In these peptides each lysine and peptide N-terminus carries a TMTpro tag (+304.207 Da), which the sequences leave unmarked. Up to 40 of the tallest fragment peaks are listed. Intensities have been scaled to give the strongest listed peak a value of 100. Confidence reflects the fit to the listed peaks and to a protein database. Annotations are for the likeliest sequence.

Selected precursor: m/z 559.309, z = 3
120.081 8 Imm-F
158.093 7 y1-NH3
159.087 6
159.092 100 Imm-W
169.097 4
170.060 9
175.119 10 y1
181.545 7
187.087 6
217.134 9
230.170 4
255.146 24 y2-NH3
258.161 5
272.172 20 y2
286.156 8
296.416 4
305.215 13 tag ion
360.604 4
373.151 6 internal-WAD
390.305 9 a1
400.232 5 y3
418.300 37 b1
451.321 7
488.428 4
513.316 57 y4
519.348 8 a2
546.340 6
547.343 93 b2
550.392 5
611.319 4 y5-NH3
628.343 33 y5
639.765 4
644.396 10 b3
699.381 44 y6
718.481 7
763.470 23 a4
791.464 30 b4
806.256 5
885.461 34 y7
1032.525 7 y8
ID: LEPFWADLQPR
Match confidence: almost certain
PTMs: only the fixed ones
Elemental formula: C73[13C]7H119N17[15N]2O20
Cleavages seen: 10 of 10
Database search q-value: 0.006

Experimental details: Sample species: Mus musculus. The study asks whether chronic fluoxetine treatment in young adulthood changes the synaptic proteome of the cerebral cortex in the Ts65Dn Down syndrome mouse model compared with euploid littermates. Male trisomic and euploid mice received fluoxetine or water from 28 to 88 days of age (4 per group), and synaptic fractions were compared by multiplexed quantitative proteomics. Conditions of this sample: strain: Ts65Dn x B6C3F1 offspring; material: cerebral cortex synaptic fraction; extract: Triton-insoluble synaptic fraction. Digestion was done with trypsin. The data come from Orbitrap Fusion.